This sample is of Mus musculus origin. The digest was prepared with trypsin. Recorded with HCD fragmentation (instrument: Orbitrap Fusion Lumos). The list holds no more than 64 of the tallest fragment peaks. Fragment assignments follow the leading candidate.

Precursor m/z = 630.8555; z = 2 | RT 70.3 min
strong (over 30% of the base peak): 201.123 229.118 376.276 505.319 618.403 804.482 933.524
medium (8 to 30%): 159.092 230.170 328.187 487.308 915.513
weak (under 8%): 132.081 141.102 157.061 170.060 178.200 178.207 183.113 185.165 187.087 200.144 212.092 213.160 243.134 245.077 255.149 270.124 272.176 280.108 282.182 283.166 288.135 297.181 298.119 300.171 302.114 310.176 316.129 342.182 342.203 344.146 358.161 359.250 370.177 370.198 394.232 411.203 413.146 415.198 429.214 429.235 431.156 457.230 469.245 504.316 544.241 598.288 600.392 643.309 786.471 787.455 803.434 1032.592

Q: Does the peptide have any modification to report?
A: Yes. Modification entry: a TMT 6/10/11-plex tag on K8.

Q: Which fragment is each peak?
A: 376.276 = y1 +K[+229.1629] | 505.319 = y2 +E | 618.403 = y3 +L | 804.482 = y4 +W | 933.524 = y5 +E | 1032.592 = y6 +V | 229.118 = b2 +DL | 328.187 = b3 +V | 457.230 = b4 +E | 643.309 = b5 +W | 359.250 = y1-NH3 | 487.308 = y2-H2O | 600.392 = y3-H2O | 786.471 = y4-H2O | 787.455 = y4-NH3 | 394.232 = y4-NH3²⁺ | 915.513 = y5-H2O | 310.176 = b3-H2O | 201.123 = a2 | 429.235 = a4 | 185.165 = internal LV-CO | 213.160 = internal LV | 243.134 = internal LE | 272.176 = internal WL-CO | 288.135 = internal EW-CO | 298.119 = internal EW-H2O | 300.171 = internal WL | 316.129 = internal EW | 342.203 = internal LVE | 411.203 = internal EWL-H2O | 415.198 = internal VEW | 429.214 = internal EWL | 159.092 = imm W | 230.170 = cleaved tag

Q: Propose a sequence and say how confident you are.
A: DLVEWLEK[+229.1629] - 99%

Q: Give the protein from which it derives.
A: Acetyl-CoA carboxylase 1 (Acaca, Q5SWU9), residues 2268 to 2275.

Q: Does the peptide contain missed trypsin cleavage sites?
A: No site was missed.

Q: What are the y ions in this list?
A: y1, y2, y3, y4, y5 and y6.

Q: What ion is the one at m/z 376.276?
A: The ion at m/z 376.276 is y1, corresponding to the last residue (K), charge 1+.